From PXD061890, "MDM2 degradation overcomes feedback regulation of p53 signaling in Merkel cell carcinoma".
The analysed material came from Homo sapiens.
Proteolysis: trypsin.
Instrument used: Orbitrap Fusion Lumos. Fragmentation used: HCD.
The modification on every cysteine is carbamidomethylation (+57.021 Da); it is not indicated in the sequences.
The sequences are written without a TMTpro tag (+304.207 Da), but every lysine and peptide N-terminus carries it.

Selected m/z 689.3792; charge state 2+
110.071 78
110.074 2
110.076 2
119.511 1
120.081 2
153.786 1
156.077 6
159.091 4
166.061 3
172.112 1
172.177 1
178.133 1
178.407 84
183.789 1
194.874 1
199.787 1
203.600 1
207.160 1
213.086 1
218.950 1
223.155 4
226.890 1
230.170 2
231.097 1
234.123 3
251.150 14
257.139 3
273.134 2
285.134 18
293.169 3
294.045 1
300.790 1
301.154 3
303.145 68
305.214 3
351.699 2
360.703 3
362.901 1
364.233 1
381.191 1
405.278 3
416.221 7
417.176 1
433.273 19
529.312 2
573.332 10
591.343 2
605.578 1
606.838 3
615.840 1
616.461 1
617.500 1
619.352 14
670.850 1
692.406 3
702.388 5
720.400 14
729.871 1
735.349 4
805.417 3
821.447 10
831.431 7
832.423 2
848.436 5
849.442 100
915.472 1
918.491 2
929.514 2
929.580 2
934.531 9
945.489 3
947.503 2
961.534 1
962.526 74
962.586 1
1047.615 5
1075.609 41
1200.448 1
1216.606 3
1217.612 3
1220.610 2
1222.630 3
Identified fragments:
303.15 y2
529.31 y4
945.49 y7
433.27 b1
619.35 b2
720.40 b3
849.44 b4
962.53 b5
1075.61 b6
606.84 b7^2
285.13 y2-H2O
702.39 b3-H2O
831.43 b4-H2O
832.42 b4-NH3
405.28 a1
692.41 a3
821.45 a4
934.53 a5
1047.62 a6
213.09 int. TE-H2O
223.16 int. LH-CO
231.10 int. TE
251.15 int. LH
364.23 int. ILH
417.18 int. WTE
110.07 imm H
120.08 imm F
159.09 imm W
305.21 tag ion
Top hit: QWTEILHF, 99%
Mods: only the fixed ones | Calculated mass: 1376.7413 Da | Precursor mass error: +1.8 ppm | Cleavages seen: 7 of 7 | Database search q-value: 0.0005 | From protein: Pre-mRNA-processing factor 19 (PRPF19, Q9UMS4)